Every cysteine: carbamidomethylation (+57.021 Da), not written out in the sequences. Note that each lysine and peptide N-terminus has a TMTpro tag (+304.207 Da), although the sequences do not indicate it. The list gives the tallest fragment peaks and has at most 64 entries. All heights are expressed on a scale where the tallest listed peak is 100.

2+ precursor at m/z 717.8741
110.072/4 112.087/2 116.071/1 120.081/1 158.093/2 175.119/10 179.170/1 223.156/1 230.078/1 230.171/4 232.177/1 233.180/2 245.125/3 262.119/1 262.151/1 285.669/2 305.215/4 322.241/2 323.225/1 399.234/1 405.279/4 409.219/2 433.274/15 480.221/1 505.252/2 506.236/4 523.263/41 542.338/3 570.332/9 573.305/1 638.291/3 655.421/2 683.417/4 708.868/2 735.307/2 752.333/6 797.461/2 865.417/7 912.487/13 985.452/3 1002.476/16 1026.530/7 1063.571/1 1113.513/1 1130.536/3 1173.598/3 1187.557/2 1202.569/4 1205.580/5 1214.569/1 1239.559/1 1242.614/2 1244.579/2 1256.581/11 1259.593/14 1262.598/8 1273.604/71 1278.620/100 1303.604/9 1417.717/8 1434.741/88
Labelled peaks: y1+ +R = 175.12; y2+ +S = 262.15; y3+ +F = 409.22; y4+ +N = 523.26; y5+ +D = 638.29; y6+ +N = 752.33; y7+ +I = 865.42; y8+ +H = 1002.48; b1+ +Q = 433.27; b2+ +H = 570.33; b3+ +I = 683.42; b4+ +N = 797.46; b4++ = 399.23; b5+ +D = 912.49; b6+ +N = 1026.53; b7+ +F = 1173.60; y1-NH3+ = 158.09; y2-NH3+ = 245.13; y4-H2O+ = 505.25; y4-NH3+ = 506.24; y6-NH3+ = 735.31; y8-NH3+ = 985.45; b8-H2O+ = 1242.61; a1+ = 405.28; a2+ = 542.34; a3+ = 655.42; p-H2O++ = 708.87; p+ = 1434.74; int HIND = 480.22; imm(H) = 110.07; imm(R-NH3) = 112.09; imm(F) = 120.08; tag ion = 305.22
Proposed peptide: QHINDNFSR - 0.99
Monoisotopic mass: 1433.7336 Da; Mass error: +0.0 ppm; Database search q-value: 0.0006; Organism: Python bivittatus; Neutral mass: 1433.734 Da

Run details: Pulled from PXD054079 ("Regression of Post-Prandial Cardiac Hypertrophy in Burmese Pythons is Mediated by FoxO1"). Taxon: Python bivittatus. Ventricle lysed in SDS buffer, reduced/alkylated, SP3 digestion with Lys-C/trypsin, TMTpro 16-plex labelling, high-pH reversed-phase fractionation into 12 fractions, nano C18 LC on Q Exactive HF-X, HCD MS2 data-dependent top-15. Sample details: material: heart ventricle tissue; mixed: pooled feeding timepoints (TMT multiplex). Proteins were subjected to digestion with trypsin. Acquisition instrument: Q Exactive HF-X. Fragment peaks have been charge-reduced to 1+ wherever their charge could be determined.